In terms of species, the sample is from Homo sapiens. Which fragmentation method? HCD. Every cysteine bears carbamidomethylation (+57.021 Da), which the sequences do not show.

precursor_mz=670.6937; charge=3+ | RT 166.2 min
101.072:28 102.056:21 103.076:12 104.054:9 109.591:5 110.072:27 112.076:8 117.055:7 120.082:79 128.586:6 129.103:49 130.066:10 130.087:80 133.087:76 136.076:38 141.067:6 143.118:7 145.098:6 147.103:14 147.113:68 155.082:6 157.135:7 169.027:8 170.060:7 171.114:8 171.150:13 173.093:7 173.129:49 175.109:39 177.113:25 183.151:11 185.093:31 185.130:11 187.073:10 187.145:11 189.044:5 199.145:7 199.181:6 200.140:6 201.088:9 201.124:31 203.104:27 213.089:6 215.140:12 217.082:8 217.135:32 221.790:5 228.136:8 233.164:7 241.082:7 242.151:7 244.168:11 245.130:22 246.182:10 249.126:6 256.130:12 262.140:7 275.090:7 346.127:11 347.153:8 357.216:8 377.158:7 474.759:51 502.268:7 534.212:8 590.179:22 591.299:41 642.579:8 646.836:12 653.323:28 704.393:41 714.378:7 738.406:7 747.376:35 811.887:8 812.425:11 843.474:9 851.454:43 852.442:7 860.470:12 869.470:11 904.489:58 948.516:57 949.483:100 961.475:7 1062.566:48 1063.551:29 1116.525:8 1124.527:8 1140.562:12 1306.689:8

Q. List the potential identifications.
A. TTALQRYDLPFITDEVK 99%

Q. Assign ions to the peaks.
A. 101.072 immonium Q | 102.056 immonium E | 120.082 immonium F | 129.103 y1-H2O | 130.087 y1-NH3 | 136.076 immonium Y | 145.098 int. TA-CO | 147.113 y1 | 155.082 int. TA-H2O | 157.135 int. AL-CO | 173.093 int. TA | 175.109 a2 | 185.093 b2-H2O | 185.130 int. AL | 187.145 int. IT-CO | 203.104 b2 | 215.140 int. IT | 217.082 int. TD | 217.135 int. PF-CO | 242.151 int. LQ | 245.130 int. PF | 246.182 y2 | 256.130 b3-H2O | 346.127 int. TDE | 357.216 y3-H2O | 474.759 y8 2+ | 591.299 y5 | 704.393 y6 | 812.425 y13 2+ | 851.454 y7 | 860.470 y14-NH3 2+ | 904.489 y15 2+ | 948.516 y8 | 949.483 b8 | 1062.566 b9 | 1306.689 b11

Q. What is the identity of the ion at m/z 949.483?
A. The peak at m/z 949.483 is b8: the first 8 residues (TTALQRYD), charge 1+.

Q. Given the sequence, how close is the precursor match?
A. Theoretical m/z 670.6896; mass error +6.1 ppm.

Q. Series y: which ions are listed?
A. y1, y2, y5, y6, y7, y8, y13 and y15.